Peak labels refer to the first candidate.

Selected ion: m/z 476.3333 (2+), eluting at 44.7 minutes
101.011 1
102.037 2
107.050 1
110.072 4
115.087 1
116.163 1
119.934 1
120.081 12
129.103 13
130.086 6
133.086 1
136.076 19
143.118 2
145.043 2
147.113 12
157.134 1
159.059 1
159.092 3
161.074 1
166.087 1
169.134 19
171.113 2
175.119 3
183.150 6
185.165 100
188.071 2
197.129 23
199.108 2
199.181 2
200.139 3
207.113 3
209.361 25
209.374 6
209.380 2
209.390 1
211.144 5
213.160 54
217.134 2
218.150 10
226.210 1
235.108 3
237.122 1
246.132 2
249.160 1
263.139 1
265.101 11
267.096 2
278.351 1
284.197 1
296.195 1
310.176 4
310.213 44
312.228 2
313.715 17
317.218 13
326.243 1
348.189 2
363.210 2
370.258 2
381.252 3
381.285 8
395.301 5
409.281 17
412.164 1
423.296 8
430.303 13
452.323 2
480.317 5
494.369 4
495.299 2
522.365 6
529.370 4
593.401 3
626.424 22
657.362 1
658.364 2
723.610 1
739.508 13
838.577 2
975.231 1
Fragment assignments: 147.113 is y1 | 218.150 is y2 | 317.218 is y3 | 430.303 is y4 | 529.370 is y5 | 626.424 is y6 | 313.715 is y6++ | 739.508 is y7 | 370.258 is y7++ | 838.577 is y8 | 213.160 is b2 | 326.243 is b3 | 423.296 is b4 | 522.365 is b5 | 129.103 is y1-H2O | 130.086 is y1-NH3 | 200.139 is y2-H2O | 185.165 is a2 | 395.301 is a4 | 494.369 is a5 | 143.118 is internal VA-CO | 169.134 is internal PV-CO | 171.113 is internal VA | 183.150 is internal LP-CO | 197.129 is internal PV | 211.144 is internal LP | 284.197 is internal LVA | 310.213 is internal VLP | 312.228 is internal VLV | 409.281 is internal VLPV | 480.317 is internal PVLVA
Proposed sequence: IVLPVLVAK (prob. 0.99)
Modified residues: none | Molecular formula: C47H86N10O10 | Precursor mass error: -0.8 ppm | Bond coverage: 8 of 8 | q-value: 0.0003 | Precursor neutral mass: 950.652 Da

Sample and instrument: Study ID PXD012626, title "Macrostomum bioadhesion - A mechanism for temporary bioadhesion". The sample under study is from Macrostomum lignano. Conditions of this sample: strain: DV1. Protein cleavage by trypsin. MS instrument: Q Exactive | fragmentation: HCD.